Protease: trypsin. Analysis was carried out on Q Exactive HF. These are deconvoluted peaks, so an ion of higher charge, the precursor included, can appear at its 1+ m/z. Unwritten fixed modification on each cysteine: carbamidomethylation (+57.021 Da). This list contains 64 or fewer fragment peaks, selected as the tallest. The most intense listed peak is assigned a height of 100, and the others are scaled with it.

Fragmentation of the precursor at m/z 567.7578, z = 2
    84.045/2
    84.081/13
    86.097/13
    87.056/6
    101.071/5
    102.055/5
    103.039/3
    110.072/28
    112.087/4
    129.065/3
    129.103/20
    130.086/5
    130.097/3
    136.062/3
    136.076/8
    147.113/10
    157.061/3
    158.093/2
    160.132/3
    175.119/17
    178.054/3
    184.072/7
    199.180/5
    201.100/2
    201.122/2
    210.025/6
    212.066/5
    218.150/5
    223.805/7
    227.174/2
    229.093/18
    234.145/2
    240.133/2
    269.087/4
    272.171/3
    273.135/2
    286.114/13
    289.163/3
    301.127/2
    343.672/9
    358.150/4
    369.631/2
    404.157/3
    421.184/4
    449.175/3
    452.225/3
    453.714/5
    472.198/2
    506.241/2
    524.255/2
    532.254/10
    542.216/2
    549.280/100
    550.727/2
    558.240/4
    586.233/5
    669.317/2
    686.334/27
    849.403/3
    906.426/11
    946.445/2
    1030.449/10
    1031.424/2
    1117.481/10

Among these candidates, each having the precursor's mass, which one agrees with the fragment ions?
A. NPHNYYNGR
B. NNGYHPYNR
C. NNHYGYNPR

Pick B, NNGYHPYNR.

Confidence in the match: 99%
Annotated peaks: a1+ = 87.056, imm. H = 110.072, imm. R-NH3 = 112.087, imm. Y = 136.076, y1-NH3+ = 158.093, y1+ = 175.119, a2+ = 201.100, b2-NH3+ = 212.066, b2+ = 229.093, b3-NH3+ = 269.087, internal YH-CO = 273.135, b3+ = 286.114, y2+ = 289.163, internal YH = 301.127, y5++ = 343.672, internal GYH = 358.150, a4+ = 421.184, b4+ = 449.175, y3+ = 452.225, y7++ = 453.714, y4-NH3+ = 532.254, y4+ = 549.280, a5+ = 558.240, b5+ = 586.233, y5-NH3+ = 669.317, y5+ = 686.334, y6+ = 849.403, y7+ = 906.426